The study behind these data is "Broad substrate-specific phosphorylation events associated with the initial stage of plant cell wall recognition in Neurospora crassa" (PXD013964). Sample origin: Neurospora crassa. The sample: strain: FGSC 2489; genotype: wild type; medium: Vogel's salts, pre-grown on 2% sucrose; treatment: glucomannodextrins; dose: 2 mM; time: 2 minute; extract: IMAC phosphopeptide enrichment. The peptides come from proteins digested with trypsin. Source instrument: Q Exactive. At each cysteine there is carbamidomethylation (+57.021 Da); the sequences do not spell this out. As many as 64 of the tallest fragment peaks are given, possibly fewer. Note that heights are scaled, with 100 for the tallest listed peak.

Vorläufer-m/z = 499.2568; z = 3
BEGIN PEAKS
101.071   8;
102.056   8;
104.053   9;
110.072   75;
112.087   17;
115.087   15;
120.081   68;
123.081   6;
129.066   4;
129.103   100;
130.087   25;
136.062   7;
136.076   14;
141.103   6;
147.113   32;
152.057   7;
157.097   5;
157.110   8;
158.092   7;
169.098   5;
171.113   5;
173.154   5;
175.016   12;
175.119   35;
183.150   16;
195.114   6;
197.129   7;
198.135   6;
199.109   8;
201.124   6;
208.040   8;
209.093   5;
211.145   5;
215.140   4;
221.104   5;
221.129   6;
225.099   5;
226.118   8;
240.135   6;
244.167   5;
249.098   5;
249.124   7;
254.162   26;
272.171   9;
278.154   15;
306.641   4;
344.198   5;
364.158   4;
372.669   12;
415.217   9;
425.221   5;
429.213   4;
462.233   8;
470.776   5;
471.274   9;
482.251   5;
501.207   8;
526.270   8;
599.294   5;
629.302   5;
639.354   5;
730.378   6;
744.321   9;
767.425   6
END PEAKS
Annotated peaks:
104.053 → imm(M)
112.087 → imm(R-17)
120.081 → imm(F)
129.103 → y1-18
130.087 → y1-17
147.113 → y1
226.118 → b2-18
249.124 → b4-18^2
278.154 → y2
306.641 → b5-17^2
364.158 → b6-17^2
372.669 → b6^2
425.221 → y3
429.213 → b7^2
482.251 → y8-18^2
501.207 → internal-DRND
526.270 → y4
629.302 → b5
639.354 → y5
744.321 → b6
Putative peptide: DKDRNDIITFMK - very high, 99%
Molecular formula: C64H106N18O21S
Monoisotopic mass: 1494.7501 Da
Error: -1.0 ppm
Share of listed intensity explained: 45%
Bonds covered: 7 of 11
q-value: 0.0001
Protein match: Cytochrome c (cyc-1, P00048)
Location: 93-104
Precursor neutral mass: 1494.749 Da
Residues whose order the peaks leave open: D1-N5